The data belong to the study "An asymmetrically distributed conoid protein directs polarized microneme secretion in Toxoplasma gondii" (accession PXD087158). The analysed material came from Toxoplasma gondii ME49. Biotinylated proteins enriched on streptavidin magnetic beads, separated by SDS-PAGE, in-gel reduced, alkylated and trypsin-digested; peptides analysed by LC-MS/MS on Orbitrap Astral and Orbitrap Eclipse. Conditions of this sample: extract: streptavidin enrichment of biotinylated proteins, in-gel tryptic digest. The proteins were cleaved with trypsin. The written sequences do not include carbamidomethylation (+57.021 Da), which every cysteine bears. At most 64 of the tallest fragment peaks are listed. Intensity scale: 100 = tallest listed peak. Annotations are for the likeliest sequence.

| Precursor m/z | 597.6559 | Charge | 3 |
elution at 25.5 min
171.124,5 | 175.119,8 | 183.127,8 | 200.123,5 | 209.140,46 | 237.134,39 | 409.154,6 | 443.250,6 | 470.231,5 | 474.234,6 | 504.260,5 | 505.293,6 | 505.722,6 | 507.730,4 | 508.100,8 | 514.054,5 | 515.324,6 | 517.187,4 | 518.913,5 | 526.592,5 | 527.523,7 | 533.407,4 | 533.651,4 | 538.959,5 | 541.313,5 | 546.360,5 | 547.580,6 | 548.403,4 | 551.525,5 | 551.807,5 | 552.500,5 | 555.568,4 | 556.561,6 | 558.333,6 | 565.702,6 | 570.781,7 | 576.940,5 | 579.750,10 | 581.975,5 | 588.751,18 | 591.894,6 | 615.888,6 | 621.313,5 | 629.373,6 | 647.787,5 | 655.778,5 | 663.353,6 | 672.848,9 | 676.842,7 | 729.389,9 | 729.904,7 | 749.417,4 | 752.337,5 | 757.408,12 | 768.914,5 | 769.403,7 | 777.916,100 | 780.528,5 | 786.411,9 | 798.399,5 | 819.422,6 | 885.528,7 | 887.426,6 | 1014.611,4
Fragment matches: {"y1": 175.119, "a2": 209.140, "b2": 237.134, "y5": 629.373, "y11++": 672.848, "y12++": 729.389, "y13-H2O++": 768.914, "y13-NH3++": 769.403, "y13++": 777.916, "y7": 885.528}
Assignment: HVPLTNDEKQNLLNR, probability 99%
Modified residues: none
Chemical formula: C76H127N25O25
Calculated mass: 1789.9435 Da
Mass error: +1.3 ppm
Bonds covered: 6 of 14
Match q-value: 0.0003
Source protein: DNA-directed RNA polymerase II RPB5 (POLR2E, A0A125YNC1)
Residues: 143-157
Taxon: Toxoplasma gondii
Observed mass: 1789.946 Da
Order taken from the database: H1-V2, T5-E8, K9-Q10, N11-N14